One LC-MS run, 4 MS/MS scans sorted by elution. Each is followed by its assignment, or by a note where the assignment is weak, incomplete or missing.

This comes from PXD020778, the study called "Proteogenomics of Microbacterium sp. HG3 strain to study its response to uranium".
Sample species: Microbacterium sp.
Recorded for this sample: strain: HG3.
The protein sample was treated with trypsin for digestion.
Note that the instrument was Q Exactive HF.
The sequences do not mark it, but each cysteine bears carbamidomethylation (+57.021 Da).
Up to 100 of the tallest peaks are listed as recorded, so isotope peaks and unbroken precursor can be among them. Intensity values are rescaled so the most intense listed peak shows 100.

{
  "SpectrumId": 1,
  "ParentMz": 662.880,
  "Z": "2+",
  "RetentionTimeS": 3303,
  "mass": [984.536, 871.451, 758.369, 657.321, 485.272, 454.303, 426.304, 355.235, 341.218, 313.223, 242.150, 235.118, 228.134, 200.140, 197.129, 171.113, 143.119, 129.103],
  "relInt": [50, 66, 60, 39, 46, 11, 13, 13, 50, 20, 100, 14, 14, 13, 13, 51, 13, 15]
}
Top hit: not identified

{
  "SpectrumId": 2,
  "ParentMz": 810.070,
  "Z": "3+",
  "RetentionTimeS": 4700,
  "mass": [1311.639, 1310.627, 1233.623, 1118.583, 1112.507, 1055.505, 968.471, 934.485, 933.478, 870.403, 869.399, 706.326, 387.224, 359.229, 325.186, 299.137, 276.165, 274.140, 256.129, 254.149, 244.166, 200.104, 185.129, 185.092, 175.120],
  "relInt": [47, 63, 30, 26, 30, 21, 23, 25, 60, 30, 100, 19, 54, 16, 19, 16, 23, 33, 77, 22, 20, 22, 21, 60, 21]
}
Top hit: not identified
Seems to contain ions of: TTALVFVSPSNPTGSVYTAEETR (3+), giving 175.12 [y1], 274.14 [b3], 276.17 [y2], 387.22 [b4], 869.40 [y7], 968.47 [y8], 1055.51 [y9], 1310.63 [y12]

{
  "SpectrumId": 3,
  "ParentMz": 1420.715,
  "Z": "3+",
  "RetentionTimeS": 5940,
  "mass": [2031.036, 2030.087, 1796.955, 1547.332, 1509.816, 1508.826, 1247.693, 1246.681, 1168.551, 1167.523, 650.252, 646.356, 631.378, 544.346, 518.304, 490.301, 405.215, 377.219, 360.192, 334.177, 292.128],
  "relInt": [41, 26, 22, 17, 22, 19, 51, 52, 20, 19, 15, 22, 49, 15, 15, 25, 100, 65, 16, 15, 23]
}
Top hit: none found

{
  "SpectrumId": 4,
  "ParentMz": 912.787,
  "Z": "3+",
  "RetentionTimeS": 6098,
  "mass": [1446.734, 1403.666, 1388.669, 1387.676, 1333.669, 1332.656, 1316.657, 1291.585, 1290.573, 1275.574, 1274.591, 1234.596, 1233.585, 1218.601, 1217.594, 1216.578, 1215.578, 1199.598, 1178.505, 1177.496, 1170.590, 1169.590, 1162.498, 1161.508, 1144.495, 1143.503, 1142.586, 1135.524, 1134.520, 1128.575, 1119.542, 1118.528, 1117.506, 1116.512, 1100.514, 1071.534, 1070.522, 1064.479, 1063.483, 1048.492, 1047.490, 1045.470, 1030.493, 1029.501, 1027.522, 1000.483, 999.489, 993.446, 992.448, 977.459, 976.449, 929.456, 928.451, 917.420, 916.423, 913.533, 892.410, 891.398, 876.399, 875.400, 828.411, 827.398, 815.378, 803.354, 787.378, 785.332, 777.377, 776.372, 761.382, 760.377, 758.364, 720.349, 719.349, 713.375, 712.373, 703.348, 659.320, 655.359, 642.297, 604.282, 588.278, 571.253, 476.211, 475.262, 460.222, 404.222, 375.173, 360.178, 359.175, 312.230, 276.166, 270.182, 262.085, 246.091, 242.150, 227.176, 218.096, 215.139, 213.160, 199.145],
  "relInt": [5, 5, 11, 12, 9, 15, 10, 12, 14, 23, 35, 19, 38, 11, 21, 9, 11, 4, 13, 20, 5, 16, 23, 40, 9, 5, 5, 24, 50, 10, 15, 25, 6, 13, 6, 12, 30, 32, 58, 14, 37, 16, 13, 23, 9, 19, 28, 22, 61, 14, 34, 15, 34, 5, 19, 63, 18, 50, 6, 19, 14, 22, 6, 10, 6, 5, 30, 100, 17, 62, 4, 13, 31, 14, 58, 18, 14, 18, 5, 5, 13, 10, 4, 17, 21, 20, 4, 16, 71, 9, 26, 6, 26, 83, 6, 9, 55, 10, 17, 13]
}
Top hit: no peptide assigned